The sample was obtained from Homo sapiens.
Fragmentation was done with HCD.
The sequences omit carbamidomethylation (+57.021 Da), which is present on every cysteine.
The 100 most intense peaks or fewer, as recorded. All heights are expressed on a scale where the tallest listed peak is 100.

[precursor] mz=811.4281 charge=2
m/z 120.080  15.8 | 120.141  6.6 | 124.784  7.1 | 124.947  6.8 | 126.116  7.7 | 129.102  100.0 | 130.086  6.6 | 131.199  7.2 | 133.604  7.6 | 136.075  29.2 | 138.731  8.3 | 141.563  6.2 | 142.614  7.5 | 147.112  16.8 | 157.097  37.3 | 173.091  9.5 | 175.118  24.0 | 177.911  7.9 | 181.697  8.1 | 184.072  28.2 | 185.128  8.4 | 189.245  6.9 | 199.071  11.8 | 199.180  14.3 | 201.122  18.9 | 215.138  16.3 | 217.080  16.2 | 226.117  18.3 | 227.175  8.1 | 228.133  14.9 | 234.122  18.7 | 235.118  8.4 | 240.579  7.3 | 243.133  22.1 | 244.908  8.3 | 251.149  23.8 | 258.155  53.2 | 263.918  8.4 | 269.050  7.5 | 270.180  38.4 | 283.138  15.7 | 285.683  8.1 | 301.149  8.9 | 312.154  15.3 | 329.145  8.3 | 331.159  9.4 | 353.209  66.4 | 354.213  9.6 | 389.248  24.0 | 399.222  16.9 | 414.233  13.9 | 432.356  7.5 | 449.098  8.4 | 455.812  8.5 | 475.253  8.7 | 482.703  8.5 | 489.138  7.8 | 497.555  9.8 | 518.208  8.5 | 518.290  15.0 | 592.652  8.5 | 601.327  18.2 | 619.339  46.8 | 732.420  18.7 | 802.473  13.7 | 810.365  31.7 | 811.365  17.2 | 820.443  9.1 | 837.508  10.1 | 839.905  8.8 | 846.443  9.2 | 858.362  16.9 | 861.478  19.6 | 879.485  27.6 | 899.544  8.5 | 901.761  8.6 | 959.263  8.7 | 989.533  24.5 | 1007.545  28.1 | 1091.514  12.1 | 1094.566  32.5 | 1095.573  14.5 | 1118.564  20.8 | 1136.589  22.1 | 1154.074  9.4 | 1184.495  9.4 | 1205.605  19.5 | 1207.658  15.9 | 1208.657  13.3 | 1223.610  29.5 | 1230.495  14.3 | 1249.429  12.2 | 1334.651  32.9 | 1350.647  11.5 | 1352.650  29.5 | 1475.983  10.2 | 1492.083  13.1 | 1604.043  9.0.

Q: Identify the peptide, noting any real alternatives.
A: (+43.01)-LLESEQFLTELTR
Estimated confidence: 0.99

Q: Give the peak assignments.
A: a1 129.10; y2-H2O 258.16; y5 619.34; b2 270.18; b1 157.10; y11-H2O 1334.65; y10 1223.61; y11 1352.65; y8 1007.55; y7 879.49; y8-H2O 989.53; y3 389.25; y1 175.12; y9 1136.59; internal-LE 243.13; y7-H2O 861.48; y10-H2O 1205.61; y6 732.42; y5-H2O 601.33; b3 399.22; internal-LT 215.14; internal-ES 217.08; F immonium 120.08; y4 518.29; internal-ES-H2O 199.07